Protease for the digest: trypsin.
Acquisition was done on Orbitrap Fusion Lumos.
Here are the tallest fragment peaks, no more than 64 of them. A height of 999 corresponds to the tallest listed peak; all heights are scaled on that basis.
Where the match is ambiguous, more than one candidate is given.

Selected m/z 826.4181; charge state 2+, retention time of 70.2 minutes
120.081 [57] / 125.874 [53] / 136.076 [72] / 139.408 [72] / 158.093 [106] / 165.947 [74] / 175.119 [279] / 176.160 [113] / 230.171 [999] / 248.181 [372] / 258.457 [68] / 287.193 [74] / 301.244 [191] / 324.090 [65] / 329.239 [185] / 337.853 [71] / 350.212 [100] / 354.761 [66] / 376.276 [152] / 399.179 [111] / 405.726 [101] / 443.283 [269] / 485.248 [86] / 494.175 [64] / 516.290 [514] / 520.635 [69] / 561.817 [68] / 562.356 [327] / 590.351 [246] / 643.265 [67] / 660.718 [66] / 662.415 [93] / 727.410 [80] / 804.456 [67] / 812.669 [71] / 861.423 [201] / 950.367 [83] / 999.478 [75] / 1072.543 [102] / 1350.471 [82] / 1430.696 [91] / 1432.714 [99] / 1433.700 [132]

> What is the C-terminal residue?
Arginine, i.e. R.

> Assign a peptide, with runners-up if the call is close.
  [TMT6plex]-VNFHM[Oxidation]FDVGGQR | 99%

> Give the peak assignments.
120.081	Imm-F
158.093	y1-NH3
175.119	y1
230.171	cleaved tag
301.244	a1
329.239	b1
399.179	NFH internal
443.283	b2
516.290	y5
562.356	a3
590.351	b3
727.410	b4
861.423	y8-CH4SO
1072.543	b7-CH4SO

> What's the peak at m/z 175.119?
m/z 175.119 represents y1, namely the last residue (R), charge 1+.

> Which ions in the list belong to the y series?
y1 and y5.

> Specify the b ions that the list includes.
b1, b2, b3 and b4.

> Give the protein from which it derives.
Guanine nucleotide-binding protein G(s) subunit alpha isoforms XLas (Gnas, Q6R0H7), residues 956 to 967 (other genes whose proteins hold it: 1).